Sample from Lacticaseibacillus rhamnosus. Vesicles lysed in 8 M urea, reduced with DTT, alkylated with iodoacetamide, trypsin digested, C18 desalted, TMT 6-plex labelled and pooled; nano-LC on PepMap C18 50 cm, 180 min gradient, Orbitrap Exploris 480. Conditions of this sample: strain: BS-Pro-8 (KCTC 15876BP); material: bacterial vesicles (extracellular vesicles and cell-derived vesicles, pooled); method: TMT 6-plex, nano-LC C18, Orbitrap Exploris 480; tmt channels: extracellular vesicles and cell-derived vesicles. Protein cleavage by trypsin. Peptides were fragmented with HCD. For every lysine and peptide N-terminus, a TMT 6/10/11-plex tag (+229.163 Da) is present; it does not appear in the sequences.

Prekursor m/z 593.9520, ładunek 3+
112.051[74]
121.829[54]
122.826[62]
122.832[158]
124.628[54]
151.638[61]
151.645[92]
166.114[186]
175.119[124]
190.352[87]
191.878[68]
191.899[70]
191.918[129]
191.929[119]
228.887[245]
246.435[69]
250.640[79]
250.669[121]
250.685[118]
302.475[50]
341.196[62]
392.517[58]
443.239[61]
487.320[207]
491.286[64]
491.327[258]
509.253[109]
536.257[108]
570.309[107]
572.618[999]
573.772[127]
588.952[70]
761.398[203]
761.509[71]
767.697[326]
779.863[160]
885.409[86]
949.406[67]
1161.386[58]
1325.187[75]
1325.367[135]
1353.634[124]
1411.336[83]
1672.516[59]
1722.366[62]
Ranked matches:
1) AAM(+15.99)DEGELEEERR 0.90
Modifications: oxidation on M3 | Elemental formula: C68[13C]4H119N20[15N]O29S | Theoretical neutral mass: 1778.8308 Da | Cleavages seen: 5 of 12 | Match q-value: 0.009 | Precursor neutral mass: 1778.834 Da | Order taken from the database: A1-D4, G6-E7, L8-E11
Annotated peaks: 166.114 y2^2+, 175.119 y1, 443.239 y3-NH3, 491.286 a3, 509.253 y8^2+, 570.309 b4-CH4SO, 572.618 parent-CH4SO^3+, 573.772 y9^2+, 885.409 b7-CH4SO, 949.406 b7